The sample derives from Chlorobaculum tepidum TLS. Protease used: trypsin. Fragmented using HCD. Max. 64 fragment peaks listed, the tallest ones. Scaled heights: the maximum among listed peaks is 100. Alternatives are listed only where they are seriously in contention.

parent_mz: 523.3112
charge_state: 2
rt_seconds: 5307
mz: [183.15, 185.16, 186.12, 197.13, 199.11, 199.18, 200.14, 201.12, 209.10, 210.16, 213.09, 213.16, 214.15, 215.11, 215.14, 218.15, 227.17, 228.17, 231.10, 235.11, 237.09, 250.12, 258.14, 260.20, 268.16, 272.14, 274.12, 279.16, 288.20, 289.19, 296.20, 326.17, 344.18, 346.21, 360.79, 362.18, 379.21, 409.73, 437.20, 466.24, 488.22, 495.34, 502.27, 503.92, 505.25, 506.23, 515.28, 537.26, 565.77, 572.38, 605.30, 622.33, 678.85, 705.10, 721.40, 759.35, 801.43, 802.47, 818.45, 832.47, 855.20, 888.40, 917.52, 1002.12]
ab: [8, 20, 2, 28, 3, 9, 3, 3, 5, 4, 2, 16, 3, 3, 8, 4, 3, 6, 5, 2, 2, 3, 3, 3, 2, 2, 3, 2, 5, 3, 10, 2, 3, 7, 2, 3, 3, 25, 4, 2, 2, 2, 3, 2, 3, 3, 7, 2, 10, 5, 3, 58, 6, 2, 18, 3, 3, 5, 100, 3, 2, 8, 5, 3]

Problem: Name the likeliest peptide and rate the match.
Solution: KVPVVGSFGR [high]

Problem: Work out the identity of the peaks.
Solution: int(VP) at 197.13, b2-H2O at 210.16, y2-NH3 at 215.11, b2 at 228.17, int(SF) at 235.11, int(VPV) at 296.20, y3-NH3 at 362.18, y3 at 379.21, y8++ at 409.73, y4 at 466.24, y5-H2O at 505.25, y5-NH3 at 506.23, y6-NH3 at 605.30, y6 at 622.33, y7 at 721.40, y8-NH3 at 801.43, y8 at 818.45, y9 at 917.52

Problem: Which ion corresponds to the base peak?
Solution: Peak m/z 818.45 -> y8: the last 8 residues (PVVGSFGR), charge 1+.

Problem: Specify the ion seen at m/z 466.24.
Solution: Assignment for m/z 466.24: y4, i.e. the last 4 residues (SFGR), charge 1+.